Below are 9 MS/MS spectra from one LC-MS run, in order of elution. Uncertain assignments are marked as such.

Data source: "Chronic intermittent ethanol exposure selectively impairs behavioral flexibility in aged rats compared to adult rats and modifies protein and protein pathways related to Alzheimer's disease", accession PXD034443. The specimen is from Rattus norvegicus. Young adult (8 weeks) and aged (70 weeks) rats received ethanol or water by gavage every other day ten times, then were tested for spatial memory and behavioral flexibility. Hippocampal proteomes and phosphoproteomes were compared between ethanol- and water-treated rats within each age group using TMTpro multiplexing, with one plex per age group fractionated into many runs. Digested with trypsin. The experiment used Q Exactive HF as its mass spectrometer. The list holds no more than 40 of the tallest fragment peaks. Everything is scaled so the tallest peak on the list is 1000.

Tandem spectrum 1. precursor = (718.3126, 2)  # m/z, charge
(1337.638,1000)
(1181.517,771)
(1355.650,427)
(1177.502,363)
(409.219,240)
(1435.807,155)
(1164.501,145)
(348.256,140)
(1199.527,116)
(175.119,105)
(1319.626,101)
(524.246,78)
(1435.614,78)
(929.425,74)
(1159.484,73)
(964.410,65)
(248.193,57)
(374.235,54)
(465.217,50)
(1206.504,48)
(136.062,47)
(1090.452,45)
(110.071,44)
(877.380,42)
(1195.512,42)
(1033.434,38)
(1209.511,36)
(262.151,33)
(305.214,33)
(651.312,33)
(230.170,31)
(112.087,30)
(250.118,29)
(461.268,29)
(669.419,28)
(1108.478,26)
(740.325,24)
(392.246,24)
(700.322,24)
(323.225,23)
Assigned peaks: 175.119 y1 | 262.151 y2 | 409.219 y3 | 524.246 y4 | 740.325 y6 | 877.380 y7 | 964.410 y8 | 461.268 b2-H3PO4 | 929.425 b6-H3PO4 | 465.217 b6-H3PO4++ | 1435.614 parent | 110.071 imm H | 112.087 imm R-NH3 | 305.214 tag ion
Peptide: (+304.21)-S(+79.97)SHSEDFSR (highly likely); or (+304.21)-SS(+79.97)HSEDFSR (less likely)
These differ only in where the modification sits.
Error: +0.4 ppm; Order not fixed by the main ion series: S4-E5

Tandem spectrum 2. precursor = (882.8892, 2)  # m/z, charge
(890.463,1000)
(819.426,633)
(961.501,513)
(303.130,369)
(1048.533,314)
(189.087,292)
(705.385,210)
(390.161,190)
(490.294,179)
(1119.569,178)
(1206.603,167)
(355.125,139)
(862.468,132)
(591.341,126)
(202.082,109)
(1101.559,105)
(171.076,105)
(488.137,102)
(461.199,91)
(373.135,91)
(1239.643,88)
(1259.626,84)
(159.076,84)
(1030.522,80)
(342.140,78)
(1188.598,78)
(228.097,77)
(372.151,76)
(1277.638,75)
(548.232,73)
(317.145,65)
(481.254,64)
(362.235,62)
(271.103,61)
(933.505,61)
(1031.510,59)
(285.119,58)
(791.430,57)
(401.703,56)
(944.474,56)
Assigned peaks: 488.137 y4 | 362.235 b1 | 490.294 b2 | 591.341 b3 | 705.385 b4 | 819.426 b5 | 890.463 b6 | 961.501 b7 | 1048.533 b8 | 1119.569 b9 | 1206.603 b10 | 1277.638 b11 | 189.087 y2-H3PO4 | 303.130 y3-H3PO4 | 390.161 y4-H3PO4 | 461.199 y5-H3PO4 | 548.232 y6-H3PO4 | 944.474 b7-NH3 | 1030.522 b8-H2O | 1031.510 b8-NH3 | 1101.559 b9-H2O | 1188.598 b10-H2O | 1259.626 b11-H2O | 791.430 a5 | 862.468 a6 | 933.505 a7 | 159.076 AS internal | 202.082 SN internal | 317.145 ASAS internal
Peptide: (+304.21)-GQTNNAASASASNS(+79.97)T (about even); or (+304.21)-GQTNNAASASASNST(+79.97) (less likely); or (+304.21)-GQTNNAASASAS(+79.97)NST (less likely)
These differ only in where the modification sits.
Taxon: Rattus norvegicus

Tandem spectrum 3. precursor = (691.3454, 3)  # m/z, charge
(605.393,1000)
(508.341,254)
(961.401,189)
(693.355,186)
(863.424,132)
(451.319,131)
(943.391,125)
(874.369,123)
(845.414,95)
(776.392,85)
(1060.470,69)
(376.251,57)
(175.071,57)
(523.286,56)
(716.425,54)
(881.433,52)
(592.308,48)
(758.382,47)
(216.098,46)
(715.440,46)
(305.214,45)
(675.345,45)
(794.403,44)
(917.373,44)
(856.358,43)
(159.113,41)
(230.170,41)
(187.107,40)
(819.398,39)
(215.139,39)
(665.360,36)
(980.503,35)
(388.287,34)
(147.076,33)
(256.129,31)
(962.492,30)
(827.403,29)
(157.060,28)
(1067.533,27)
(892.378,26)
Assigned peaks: 451.319 y1 | 508.341 y2 | 605.393 y3 | 376.251 b1 | 523.286 b2 | 892.378 b5 | 715.440 y4-H2O | 716.425 y4-NH3 | 592.308 b3-H3PO4 | 693.355 b4-H3PO4 | 794.403 b5-H3PO4 | 874.369 b5-H2O | 881.433 b6-H3PO4 | 961.401 b6-H2O | 980.503 b7-H3PO4 | 1060.470 b7-H2O | 1067.533 b8-H3PO4 | 147.076 SS-CO internal | 157.060 SS-H2O internal | 159.113 SV-CO internal | 175.071 SS internal | 187.107 SV internal | 216.098 SQ internal | 305.214 tag ion
Peptide: (+304.21)-AM(+15.99)S(+79.97)TTSVSSSQPGK(+304.21) (highly likely)
Error: -0.5 ppm; Taxon: Rattus norvegicus; Order not fixed by the main ion series: S3-T5, S6-Q11

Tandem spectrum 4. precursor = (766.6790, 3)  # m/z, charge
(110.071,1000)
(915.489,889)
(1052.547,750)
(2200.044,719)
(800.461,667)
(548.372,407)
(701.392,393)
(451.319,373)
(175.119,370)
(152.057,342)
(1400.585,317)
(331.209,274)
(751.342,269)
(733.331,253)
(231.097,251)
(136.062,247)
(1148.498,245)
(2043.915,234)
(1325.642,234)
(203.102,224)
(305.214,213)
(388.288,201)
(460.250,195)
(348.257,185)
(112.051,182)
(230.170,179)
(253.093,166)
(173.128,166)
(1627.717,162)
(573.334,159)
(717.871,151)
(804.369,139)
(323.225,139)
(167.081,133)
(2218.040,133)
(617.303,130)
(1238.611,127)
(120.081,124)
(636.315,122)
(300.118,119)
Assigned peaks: 175.119 y1 | 331.209 y3 | 460.250 y4 | 573.334 y5 | 701.392 y6 | 800.461 y7 | 915.489 y8 | 1052.547 y9 | 1238.611 y11 | 1325.642 y12 | 733.331 b4-H3PO4 | 804.369 b5-H3PO4 | 1148.498 b9-H3PO4 | 1400.585 b11-H3PO4 | 1627.717 b13-H3PO4 | 253.093 HD internal | 110.071 imm H | 305.214 tag ion
Peptide: (+304.21)-S(+79.97)EDDAASGEHDVQIEGVR (more likely than not); or (+304.21)-SEDDAAS(+79.97)GEHDVQIEGVR (less likely)
These differ only in where the modification sits.
Taxon: Rattus norvegicus

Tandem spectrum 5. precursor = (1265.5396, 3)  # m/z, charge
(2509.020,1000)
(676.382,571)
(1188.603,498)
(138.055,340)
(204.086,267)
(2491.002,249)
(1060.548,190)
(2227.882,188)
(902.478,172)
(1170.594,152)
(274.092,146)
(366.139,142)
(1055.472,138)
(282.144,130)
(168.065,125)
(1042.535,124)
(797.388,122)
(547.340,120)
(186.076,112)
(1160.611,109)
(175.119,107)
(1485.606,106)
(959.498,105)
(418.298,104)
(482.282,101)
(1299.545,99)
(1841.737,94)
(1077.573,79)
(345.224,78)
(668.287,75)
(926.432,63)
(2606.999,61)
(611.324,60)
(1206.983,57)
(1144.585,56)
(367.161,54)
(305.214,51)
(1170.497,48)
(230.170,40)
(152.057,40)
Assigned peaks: 175.119 y1 | 345.224 y3 | 482.282 y4 | 611.324 y5 | 797.388 y7 | 926.432 y8 | 1055.472 y9 | 1170.497 y10 | 1299.545 y11 | 1485.606 y13 | 2606.999 y24 | 418.298 b1 | 547.340 b2 | 676.382 b3 | 902.478 b5 | 959.498 b6 | 1060.548 b7 | 1188.603 b8 | 1841.737 y17-H3PO4 | 2227.882 y21-H3PO4 | 2509.020 y24-H3PO4 | 1042.535 b7-H2O | 1170.594 b8-H2O | 1160.611 a8 | 282.144 PPS internal | 305.214 tag ion
Peptide: (+304.21)-LEEPEGTQPPSPSSDTGS(+79.97)EGEEDEEGEEHGLR (about even); or (+304.21)-LEEPEGTQPPSPSSDT(+79.97)GSEGEEDEEGEEHGLR (less likely); or (+304.21)-LEEPEGTQPPS(+79.97)PSSDTGSEGEEDEEGEEHGLR (less likely); or (+304.21)-LEEPEGTQPPSPSS(+79.97)DTGSEGEEDEEGEEHGLR (less likely)
These differ only in where the modification sits.
Taxon: Rattus norvegicus

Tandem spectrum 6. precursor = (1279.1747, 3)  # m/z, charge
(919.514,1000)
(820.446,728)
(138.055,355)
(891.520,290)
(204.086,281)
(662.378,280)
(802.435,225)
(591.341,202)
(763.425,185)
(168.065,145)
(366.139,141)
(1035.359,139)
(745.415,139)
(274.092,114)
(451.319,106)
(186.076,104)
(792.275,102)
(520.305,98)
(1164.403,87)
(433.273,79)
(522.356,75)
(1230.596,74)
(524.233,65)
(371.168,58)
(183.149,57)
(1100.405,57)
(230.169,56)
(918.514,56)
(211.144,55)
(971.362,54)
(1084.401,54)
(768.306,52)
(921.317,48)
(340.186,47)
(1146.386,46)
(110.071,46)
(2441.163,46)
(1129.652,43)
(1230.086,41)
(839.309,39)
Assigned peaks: 371.168 y3 | 792.275 y6 | 921.317 y7 | 1035.359 y8 | 1164.403 y9 | 433.273 b2 | 520.305 b3 | 591.341 b4 | 662.378 b5 | 763.425 b6 | 820.446 b7 | 919.514 b8 | 1129.652 b10 | 971.362 y8-CH4SO | 1100.405 y9-CH4SO | 1146.386 y9-H2O | 745.415 b6-H2O | 802.435 b7-H2O | 891.520 a8 | 183.149 PL-CO internal | 211.144 PL internal | 340.186 PLE internal | 110.071 imm H
Peptide: (+304.21)-GASAATGVPLES(+79.97)DEDSNDNDNDLENENC(+57.02)M(+15.99)HTN (about even); or (+304.21)-GASAATGVPLESDEDS(+79.97)NDNDNDLENENC(+57.02)M(+15.99)HTN (less likely)
These differ only in where the modification sits.
Taxon: Rattus norvegicus

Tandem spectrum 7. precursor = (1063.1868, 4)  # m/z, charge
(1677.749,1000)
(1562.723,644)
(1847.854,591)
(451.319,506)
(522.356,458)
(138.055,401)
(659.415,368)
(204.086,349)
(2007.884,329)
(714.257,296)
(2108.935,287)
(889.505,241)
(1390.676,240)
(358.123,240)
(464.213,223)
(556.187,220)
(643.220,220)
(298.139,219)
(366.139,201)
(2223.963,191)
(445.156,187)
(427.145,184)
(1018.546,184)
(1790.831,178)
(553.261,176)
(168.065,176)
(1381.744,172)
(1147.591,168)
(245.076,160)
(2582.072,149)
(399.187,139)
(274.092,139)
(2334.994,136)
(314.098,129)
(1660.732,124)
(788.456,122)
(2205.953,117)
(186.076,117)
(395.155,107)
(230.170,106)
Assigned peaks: 451.319 y1 | 522.356 y2 | 659.415 y3 | 788.456 y4 | 889.505 y5 | 1018.546 y6 | 1147.591 y7 | 1390.676 y9 | 1562.723 y11 | 1677.749 y12 | 1790.831 y13 | 1847.854 y14 | 2007.884 y15 | 2108.935 y16 | 2223.963 y17 | 2582.072 y20 | 358.123 b3 | 445.156 b4 | 1660.732 y12-NH3 | 2205.953 y17-H2O | 2334.994 y18-NH3 | 427.145 b4-H2O | 556.187 b5-H2O | 643.220 b6-H2O | 714.257 b7-H2O | 245.076 ED internal
Peptide: (+42.01)-AEDSESAAS(+79.97)QQSLELDDQDTC(+57.02)GIDGDNEEETEHAK(+304.21) (less likely); or (+42.01)-AEDSESAASQQS(+79.97)LELDDQDTC(+57.02)GIDGDNEEETEHAK(+304.21) (less likely); or (+42.01)-AEDSES(+79.97)AASQQSLELDDQDTC(+57.02)GIDGDNEEETEHAK(+304.21) (less likely); or (+42.01)-AEDS(+79.97)ESAASQQSLELDDQDTC(+57.02)GIDGDNEEETEHAK(+304.21) (less likely)
These differ only in where the modification sits.
Taxon: Rattus norvegicus

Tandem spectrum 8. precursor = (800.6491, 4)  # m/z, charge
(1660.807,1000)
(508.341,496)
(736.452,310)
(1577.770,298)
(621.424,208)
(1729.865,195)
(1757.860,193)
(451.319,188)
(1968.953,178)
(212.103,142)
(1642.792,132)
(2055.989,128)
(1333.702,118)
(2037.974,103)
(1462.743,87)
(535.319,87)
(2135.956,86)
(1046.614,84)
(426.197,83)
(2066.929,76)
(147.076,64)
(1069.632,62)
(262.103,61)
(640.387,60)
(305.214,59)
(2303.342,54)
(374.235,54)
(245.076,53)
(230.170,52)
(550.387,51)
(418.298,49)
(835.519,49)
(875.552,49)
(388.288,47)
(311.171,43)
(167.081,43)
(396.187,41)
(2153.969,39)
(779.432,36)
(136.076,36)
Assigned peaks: 451.319 y1 | 508.341 y2 | 621.424 y3 | 736.452 y4 | 835.519 y5 | 1046.614 y7 | 418.298 b1 | 1333.702 b9 | 1462.743 b10 | 1577.770 b11 | 2066.929 b15 | 2153.969 b16 | 1660.807 b12-H3PO4 | 1757.860 b13-H3PO4 | 1968.953 b15-H3PO4 | 2055.989 b16-H3PO4 | 2135.956 b16-H2O | 212.103 PN internal | 245.076 DE internal | 311.171 PNV internal | 396.187 PPNS internal | 426.197 PNVD internal | 305.214 tag ion
Peptide: (+304.21)-LLNSTNRDDEDT(+79.97)PPNSPNVDLGK(+304.21) (more likely than not); or (+304.21)-LLNSTNRDDEDTPPNS(+79.97)PNVDLGK(+304.21) (less likely)
These differ only in where the modification sits.
Taxon: Rattus norvegicus

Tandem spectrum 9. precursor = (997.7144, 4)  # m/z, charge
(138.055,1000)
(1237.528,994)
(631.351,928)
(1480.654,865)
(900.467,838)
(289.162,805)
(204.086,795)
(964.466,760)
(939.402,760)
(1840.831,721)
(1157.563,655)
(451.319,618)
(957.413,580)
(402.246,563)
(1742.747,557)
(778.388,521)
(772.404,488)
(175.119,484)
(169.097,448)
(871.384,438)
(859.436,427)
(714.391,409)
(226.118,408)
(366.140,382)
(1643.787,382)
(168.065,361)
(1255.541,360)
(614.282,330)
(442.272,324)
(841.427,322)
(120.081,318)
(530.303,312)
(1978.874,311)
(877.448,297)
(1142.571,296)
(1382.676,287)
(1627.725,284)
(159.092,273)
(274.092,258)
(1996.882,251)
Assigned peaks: 175.119 y1 | 289.162 y2 | 402.246 y3 | 530.303 y4 | 631.351 y5 | 778.388 y6 | 964.466 y7 | 442.272 b1 | 957.413 b5 | 1255.541 b8 | 1480.654 b10 | 1627.725 b11 | 871.384 b12++ | 1840.831 b13 | 714.391 y6-CH4SO | 900.467 y7-CH4SO | 1142.571 y9-CH4SO | 772.404 b4-H3PO4 | 859.436 b5-H3PO4 | 939.402 b5-H2O | 1157.563 b8-H3PO4 | 1237.528 b8-H2O | 1382.676 b10-H3PO4 | 1643.787 b12-H3PO4 | 1996.882 b15-H2O | 169.097 PA internal | 226.118 PQ internal | 120.081 imm F | 159.092 imm W
Peptide: (+304.21)-HNS(+79.97)FSPNSPQFNVSSPALLEEDNQWM(+15.99)TQINR (more likely than not); or (+304.21)-HNSFS(+79.97)PNSPQFNVSSPALLEEDNQWM(+15.99)TQINR (less likely); or (+304.21)-HNSFSPNS(+79.97)PQFNVSSPALLEEDNQWM(+15.99)TQINR (less likely)
These differ only in where the modification sits.
Taxon: Rattus norvegicus